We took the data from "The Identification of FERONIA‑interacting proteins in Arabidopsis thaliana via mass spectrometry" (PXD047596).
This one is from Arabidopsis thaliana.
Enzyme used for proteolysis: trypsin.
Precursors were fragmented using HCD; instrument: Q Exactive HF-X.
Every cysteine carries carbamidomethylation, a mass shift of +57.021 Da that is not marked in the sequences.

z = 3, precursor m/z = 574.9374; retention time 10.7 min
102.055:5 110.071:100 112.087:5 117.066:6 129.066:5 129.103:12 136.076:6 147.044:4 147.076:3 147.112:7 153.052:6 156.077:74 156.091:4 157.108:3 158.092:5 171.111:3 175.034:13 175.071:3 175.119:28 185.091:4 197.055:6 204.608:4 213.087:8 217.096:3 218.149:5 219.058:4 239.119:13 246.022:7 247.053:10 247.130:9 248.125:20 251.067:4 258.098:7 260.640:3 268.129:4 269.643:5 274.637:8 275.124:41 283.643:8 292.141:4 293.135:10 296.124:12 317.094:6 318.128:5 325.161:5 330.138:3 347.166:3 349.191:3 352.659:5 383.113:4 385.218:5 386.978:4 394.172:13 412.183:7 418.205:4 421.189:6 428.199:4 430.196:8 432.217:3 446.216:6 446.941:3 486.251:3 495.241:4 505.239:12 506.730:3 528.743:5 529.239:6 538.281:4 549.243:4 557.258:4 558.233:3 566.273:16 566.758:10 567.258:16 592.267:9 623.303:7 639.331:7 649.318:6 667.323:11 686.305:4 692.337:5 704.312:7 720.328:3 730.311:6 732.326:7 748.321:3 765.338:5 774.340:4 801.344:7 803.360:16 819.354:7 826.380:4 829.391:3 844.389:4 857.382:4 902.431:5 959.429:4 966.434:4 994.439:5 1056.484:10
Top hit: RHNSATPDEQTHMAK
Estimated confidence: almost certain
Mods: none; Formula: C69H111N25O25S; Monoisotopic mass: 1721.7904 Da; Intensity explained: 33%
Peak identities: 110.07 Imm-H, 248.13 b4^2, 566.27 b5, 239.12 b4-H2O^2, 129.10 y1-H2O, 667.32 b6, 1056.48 y9, 274.64 b5-H2O^2, 283.64 b5^2, 639.33 a6, 147.11 y1, 649.32 b6-H2O, 102.06 Imm-E, 218.15 y2, 112.09 Imm-R-NH3, 528.74 y9^2, 325.16 b6-H2O^2, 549.24 b5-NH3, 844.39 y7, 959.43 y8, 204.61 b3^2, 826.38 y7-H2O, 495.24 b4, 538.28 a5, 486.25 y4, 349.19 y3